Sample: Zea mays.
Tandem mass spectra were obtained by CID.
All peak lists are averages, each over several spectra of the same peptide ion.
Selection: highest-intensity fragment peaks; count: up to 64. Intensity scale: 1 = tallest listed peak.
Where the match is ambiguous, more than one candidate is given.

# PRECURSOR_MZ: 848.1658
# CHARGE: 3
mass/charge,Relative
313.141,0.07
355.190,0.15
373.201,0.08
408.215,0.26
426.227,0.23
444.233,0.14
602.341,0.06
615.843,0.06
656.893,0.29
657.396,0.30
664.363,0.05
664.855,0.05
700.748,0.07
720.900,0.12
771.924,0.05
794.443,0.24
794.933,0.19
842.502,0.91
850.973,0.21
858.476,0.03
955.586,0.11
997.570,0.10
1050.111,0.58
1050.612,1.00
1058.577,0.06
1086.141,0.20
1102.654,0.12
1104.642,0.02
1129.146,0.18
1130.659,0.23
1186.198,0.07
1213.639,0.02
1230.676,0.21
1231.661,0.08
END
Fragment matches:
y19^2 M+1: 1050.61
y8: 842.50
y19^2: 1050.11
y12^2 M+1: 657.40
y12^2: 656.89
b8: 794.44
b5-H2O: 426.23
b16^2: 850.97
b12: 1230.68
y21^2: 1129.15
b4-H2O: 355.19
b5: 444.23
b14^2: 720.90
y10: 1102.65
y9: 955.59
b4: 373.20
b12 M+1: 1231.66
b12^2: 615.84
b13^2: 664.36
b13^2 M+1: 664.86
b12-NH3: 1213.64
Potential peptides: {"ATLSAPPRPPELPLFLPGMVVLVK": "90%"}
PTMs: none; Formula: C121H200N28O29S; Bond coverage: 9 of 23